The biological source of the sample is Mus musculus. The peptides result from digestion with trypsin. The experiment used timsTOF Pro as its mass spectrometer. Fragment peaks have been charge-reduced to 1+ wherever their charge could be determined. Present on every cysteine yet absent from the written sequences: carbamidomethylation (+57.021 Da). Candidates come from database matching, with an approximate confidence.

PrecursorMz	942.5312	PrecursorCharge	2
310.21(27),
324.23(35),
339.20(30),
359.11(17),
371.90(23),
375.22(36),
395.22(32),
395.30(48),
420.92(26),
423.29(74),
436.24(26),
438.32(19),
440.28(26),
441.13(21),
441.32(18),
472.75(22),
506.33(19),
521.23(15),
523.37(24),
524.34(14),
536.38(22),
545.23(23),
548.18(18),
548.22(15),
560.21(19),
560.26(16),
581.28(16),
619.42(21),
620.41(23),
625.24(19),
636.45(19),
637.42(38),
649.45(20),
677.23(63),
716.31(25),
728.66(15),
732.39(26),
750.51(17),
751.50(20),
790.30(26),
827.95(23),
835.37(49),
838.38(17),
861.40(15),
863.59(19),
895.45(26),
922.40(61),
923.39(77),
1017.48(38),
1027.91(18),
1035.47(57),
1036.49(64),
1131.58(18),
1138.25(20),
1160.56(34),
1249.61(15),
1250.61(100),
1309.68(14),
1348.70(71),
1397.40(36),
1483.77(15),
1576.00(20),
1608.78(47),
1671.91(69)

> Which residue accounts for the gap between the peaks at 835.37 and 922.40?
A gap of 87.03 fits serine (S), residue mass 87.03.

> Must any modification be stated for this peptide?
Nope.

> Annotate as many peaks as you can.
375.22 y3 +EVK
835.37 y7
922.40 y8 +S
1035.47 y9 +L
1249.61 y11 +TL
1348.70 y12 +V
1671.91 y15 +PIL
310.21 b3 +VIP
423.29 b4 +I
536.38 b5 +L
1017.48 y9-H2O
827.95 y15-NH3(2+)
395.30 a4
324.23 int(IPI)
637.42 int(PILVTL)

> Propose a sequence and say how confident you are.
VIPILVTLLSDTDEEVK (prob. 0.99)

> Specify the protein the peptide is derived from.
Radial spoke head 14 homolog (Rsph14, Q9D3W1), residues 230 to 246.